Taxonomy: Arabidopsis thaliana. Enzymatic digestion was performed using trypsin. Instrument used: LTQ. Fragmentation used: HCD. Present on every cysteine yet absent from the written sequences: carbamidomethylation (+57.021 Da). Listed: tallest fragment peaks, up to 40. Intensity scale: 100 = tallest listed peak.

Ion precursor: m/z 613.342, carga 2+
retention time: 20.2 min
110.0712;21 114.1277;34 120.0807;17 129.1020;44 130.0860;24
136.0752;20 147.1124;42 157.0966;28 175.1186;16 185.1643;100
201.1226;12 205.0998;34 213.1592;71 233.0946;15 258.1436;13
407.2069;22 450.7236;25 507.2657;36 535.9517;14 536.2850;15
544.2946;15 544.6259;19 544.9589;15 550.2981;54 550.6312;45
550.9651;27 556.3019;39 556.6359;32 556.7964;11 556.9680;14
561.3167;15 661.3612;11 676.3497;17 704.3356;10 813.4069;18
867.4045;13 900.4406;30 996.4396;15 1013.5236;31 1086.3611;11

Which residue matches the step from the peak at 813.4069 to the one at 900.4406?
Taking the difference yields 87.0337, in agreement with serine (S), residue mass 87.0320.

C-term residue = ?
Lysine, i.e. K.

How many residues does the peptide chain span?
11 residues.

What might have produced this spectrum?
LVLSHDLATEK 99%

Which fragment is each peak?
110.0712  immonium H
129.1020  y1-H2O+
130.0860  y1-NH3+
147.1124  y1+
185.1643  a2+
201.1226  int LS
213.1592  b2+
258.1436  y2-H2O+
407.2069  y7++
450.7236  y8++
507.2657  y9++
544.2946  y5-NH3+
556.7964  y10++
676.3497  y6+
813.4069  y7+
900.4406  y8+
1013.5236  y9+

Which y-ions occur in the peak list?
y1, y6, y7, y8, y9 and y10.